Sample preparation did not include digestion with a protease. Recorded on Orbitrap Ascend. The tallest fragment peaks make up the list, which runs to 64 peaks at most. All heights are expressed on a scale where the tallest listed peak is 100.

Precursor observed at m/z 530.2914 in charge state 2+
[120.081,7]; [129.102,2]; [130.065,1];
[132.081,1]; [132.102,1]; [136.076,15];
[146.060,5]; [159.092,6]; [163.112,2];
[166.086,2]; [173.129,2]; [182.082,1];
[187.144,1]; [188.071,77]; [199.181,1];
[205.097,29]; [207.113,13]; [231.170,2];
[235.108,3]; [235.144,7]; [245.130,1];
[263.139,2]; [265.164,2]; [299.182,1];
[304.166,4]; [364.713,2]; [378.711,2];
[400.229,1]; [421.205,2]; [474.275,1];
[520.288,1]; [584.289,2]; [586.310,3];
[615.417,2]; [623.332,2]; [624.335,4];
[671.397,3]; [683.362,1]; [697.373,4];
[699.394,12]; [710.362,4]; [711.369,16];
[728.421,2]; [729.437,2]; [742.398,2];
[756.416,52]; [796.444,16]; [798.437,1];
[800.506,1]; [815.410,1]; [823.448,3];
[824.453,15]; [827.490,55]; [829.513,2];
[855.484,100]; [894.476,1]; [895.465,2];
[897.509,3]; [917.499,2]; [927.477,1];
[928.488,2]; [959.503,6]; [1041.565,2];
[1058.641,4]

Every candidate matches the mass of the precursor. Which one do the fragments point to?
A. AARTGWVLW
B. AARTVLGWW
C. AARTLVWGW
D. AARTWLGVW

D

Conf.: almost certain
Assignments: imm(W) at 159.092, y1 at 205.097, b3 at 299.182, y2 at 304.166, b7++ at 378.711, b4 at 400.229, y4 at 474.275, b5 at 586.310, a6 at 671.397, b6 at 699.394, a7 at 728.421, b7 at 756.416, a8 at 827.490, b8 at 855.484, y7 at 917.499